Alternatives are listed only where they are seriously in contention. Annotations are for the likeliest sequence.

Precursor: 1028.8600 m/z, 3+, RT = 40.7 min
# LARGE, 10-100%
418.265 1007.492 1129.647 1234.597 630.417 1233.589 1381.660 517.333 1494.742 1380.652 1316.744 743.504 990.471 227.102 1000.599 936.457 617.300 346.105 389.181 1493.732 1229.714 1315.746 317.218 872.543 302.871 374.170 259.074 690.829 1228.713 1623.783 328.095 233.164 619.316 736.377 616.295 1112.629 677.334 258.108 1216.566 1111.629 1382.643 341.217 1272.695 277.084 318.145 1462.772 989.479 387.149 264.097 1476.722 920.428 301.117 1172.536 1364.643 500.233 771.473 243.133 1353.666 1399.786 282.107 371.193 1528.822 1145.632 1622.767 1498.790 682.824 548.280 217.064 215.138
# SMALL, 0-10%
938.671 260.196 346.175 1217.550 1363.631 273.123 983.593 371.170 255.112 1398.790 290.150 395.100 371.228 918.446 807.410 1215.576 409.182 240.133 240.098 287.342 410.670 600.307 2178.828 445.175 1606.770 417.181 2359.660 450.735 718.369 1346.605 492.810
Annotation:
y2 +IK 260.20
y3 +G 317.22
y4 +T 418.27
y5 +V 517.33
y6 +L 630.42
y7 +I 743.50
y8 +E 872.54
y9 +Q 1000.60
y10 +E 1129.65
y11 +V 1228.71
y12 +S 1315.75
y13 +M(+15.99) 1462.77
b2 +(+42.01)-QF 318.15
b3 +A 389.18
b6 +PIH 736.38
b7 +A 807.41
b8 +E 936.46
b9 +A 1007.49
b11 +PE 1233.59
b11(2+) 617.30
b12 +F 1380.65
b12(2+) 690.83
b13 +I 1493.73
b14 +E 1622.77
y10-18 1111.63
y10-17 1112.63
b2-17 301.12
b3-18 371.17
b6-18 718.37
b8-18 918.45
b9-18 989.48
b9-17 990.47
b11-18 1215.58
b11-17 1216.57
b12-17 1363.63
b13-17 1476.72
a2 290.15
internal IE-28 215.14
internal PE 227.10
internal EQ-18 240.10
internal IE 243.13
internal EQ 258.11
internal EM(+15.99)-18 259.07
internal EM(+15.99) 277.08
internal QEI 371.19
internal LVTG 371.23
internal PEF 374.17
internal EQE 387.15
internal HAEA 409.18
internal EQEI 500.23
internal PIHAE 548.28
internal PEFIE 616.30
internal PIHAEA 619.32
y11 13C 1229.71
b11 13C 1234.60
y12 13C 1316.74
b12-17 13C 1364.64
b12 13C 1381.66
b13 13C 1494.74
Call: (+42.01)-QFAPIHAEAPEFIEM(+15.99)SVEQEILVTGIK - weak, 60%; or anything else - weak, 40%

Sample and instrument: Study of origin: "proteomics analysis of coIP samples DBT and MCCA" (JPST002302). The biological material was derived from Mus musculus. Experimental condition: treatment: anti-MCCA antibody pull-down. Digest: trypsin. Peptides were fragmented with HCD and the spectra were recorded on Q Exactive.